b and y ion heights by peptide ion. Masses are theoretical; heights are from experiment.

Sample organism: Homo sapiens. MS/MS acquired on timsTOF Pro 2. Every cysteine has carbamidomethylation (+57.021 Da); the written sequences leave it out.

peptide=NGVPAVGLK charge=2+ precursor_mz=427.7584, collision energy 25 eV
260.197	14 y2
271.140	14 b3
416.287	19 y4
439.230	18 b5
487.324	14 y5
538.298	19 b6
584.377	100 y6
683.445	7 y7

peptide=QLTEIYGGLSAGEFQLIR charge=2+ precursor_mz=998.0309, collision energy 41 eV
242.150	94 b2
288.203	69 y2
401.287	100 y3
585.324	69 b5
676.414	37 y5
805.409	58 b7
862.478	92 y7
1190.653	16 y11
1410.738	48 y13

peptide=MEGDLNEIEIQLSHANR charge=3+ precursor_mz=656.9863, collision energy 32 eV
261.090	36 b2
289.162	29 y2
318.112	36 b3
349.191	24 y6^2
360.199	19 y3
413.220	26 y7^2
433.139	45 b4
469.762	41 y8^2
497.258	32 y4
534.283	25 y9^2
546.223	48 b5
584.290	93 y5
590.825	41 y10^2
655.347	100 y11^2
660.266	13 b6
697.374	39 y6
712.368	81 y12^2
768.910	23 y13^2
789.308	24 b7
805.380	16 b14^2
825.433	26 y7
826.424	33 y14^2
854.934	70 y15^2
902.392	12 b8
919.456	90 y16^2
938.517	44 y8
1031.435	19 b9
1067.559	20 y9
1144.519	4 b10
1180.643	21 y10
1272.578	20 b11
1309.686	11 y11
1472.694	4 b13

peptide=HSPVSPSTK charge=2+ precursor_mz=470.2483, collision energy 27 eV
225.098	27 b2
248.160	25 y2
322.151	17 b3
335.193	16 y3
421.219	23 b4
432.245	20 y4
508.251	13 b5
519.277	4 y5
618.346	17 y6
692.336	45 b7
715.398	100 y7
793.384	34 b8
802.430	28 y8

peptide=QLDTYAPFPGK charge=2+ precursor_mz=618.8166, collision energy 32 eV
204.134	17 y2
301.187	100 y3
357.177	19 b3
448.255	18 y4
458.225	10 b4
545.308	25 y5
616.345	32 y6
621.288	3 b5
692.325	23 b6
779.409	31 y7
789.378	10 b7
880.456	9 y8
936.446	9 b8
995.483	23 y9
1090.520	12 b10
1108.567	6 y10

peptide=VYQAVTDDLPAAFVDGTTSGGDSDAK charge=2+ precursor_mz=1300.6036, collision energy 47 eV
391.198	26 b3
420.209	28 y4
462.235	63 b4
561.303	87 b5
592.257	100 y6
649.279	47 y7
736.311	74 y8
837.358	24 y9
892.405	52 b8
995.428	51 y11
1005.489	72 b9
1173.579	24 b11
1209.523	56 y13
1244.616	43 b12
1356.591	31 y14
1391.684	57 b13
1498.666	58 y16
1595.718	22 y17

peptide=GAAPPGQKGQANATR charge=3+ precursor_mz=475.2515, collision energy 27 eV
276.167	5 y2
297.156	6 b4
330.675	5 y6^2
347.204	6 y3
382.706	4 b9^2
394.208	7 b5
423.233	5 y8^2
451.230	10 b6
461.247	8 y4
487.262	6 y9^2
515.773	9 y10^2
532.284	7 y5
539.275	2 b12^2
564.299	100 y11^2
579.289	3 b7
612.826	62 y12^2
625.318	2 b14^2
648.344	8 y13^2
660.342	10 y6
717.364	31 y7
764.405	4 b9
845.459	6 y8
973.517	4 y9
1030.539	2 y10
1127.592	7 y11

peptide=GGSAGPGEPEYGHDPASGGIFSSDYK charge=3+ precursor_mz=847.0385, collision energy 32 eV
310.176	44 y2
330.141	54 b5
427.194	78 b6
598.752	68 b13^2
599.267	44 y5
613.258	49 b8
614.796	100 y12^2
656.265	61 b14^2
710.310	16 b9
746.336	50 y6
769.350	60 y15^2
783.826	36 b17^2
812.337	37 b18^2
850.881	8 y16^2
916.441	41 y8
963.929	45 y18^2
973.463	28 y9
1002.416	35 b11
1028.450	59 y19^2
1056.961	22 y20^2
1057.956	42 b23^2
1059.438	7 b12
1060.495	17 y10
1105.487	42 y21^2
1115.470	29 b24^2
1133.998	68 y22^2
1169.517	23 y23^2
1213.033	49 y24^2
1228.584	35 y12
1343.611	7 y13

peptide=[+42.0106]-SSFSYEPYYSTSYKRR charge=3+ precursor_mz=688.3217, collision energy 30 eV
364.150	26 b3
449.249	33 y7^2
451.182	68 b4
530.780	47 y8^2
614.246	10 b5
660.838	75 y10^2
725.360	76 y11^2
743.288	17 b6
806.891	63 y12^2
810.458	11 y6
850.407	100 y13^2
923.942	44 y14^2
967.458	16 y15^2
1060.553	18 y8

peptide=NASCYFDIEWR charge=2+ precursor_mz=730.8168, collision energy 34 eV
273.119	25 b3
361.198	25 y2
433.150	60 b4
490.241	54 y3
596.213	9 b5
603.325	30 y4
718.352	57 y5
743.282	21 b6
858.309	33 b7
865.420	90 y6
971.393	18 b8
1028.484	100 y7
1100.435	26 b9
1188.514	36 y8
1275.546	29 y9
1286.515	4 b10
1346.583	9 y10

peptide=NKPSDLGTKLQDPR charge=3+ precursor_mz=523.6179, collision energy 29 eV
243.145	16 b2
272.172	80 y2
340.198	20 b3
387.199	8 y3
427.230	12 b4
429.246	17 y7^2
471.256	17 b9^2
514.298	19 y9^2
515.257	12 y4
527.798	15 b10^2
542.257	25 b5
615.328	14 y11^2
628.341	11 y5
649.341	53 b12^2
655.341	13 b6
663.854	100 y12^2
712.362	15 b7
756.436	21 y6
813.410	13 b8
857.484	12 y7
914.505	13 y8
941.505	15 b9
1027.589	8 y9
1142.616	6 y10
1229.648	5 y11